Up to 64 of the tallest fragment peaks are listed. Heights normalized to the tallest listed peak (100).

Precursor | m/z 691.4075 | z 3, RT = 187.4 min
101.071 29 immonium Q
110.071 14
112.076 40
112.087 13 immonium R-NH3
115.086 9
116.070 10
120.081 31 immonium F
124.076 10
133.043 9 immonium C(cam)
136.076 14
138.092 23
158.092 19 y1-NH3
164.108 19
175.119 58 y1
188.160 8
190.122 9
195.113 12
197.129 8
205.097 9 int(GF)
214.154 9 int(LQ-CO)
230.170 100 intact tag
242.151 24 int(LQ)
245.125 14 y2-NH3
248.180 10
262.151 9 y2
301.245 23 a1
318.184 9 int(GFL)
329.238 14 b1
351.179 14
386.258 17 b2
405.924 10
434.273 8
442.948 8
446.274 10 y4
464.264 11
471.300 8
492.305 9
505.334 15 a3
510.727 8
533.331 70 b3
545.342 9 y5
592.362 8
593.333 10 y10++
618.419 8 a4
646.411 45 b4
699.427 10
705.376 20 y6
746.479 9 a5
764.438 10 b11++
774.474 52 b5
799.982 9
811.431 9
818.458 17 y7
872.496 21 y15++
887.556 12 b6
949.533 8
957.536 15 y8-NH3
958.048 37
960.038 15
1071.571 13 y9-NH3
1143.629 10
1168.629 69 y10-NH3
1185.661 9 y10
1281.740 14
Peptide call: [TMT6plex]-VGFLQIPNRIC[Carbamidomethyl]VALSR (very strong, 99%)
Precursor error: +3.8 ppm
Matched intensity: 67%
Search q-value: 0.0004
Protein's organism: Mus musculus
Measured neutral mass: 2071.201 Da
Order not fixed by the main ion series: P7-R9, A13-L14

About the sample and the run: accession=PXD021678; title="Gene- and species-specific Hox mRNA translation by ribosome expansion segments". Derived from Mus musculus. Sample details: strain: C3H/10T1/2; material: cell lysate; extract: 4xS1m aptamer RNA pulldown, RNase A eluate. Proteolytic enzyme: trypsin. Spectra were acquired by HCD fragmentation; the instrument was LTQ Orbitrap Elite.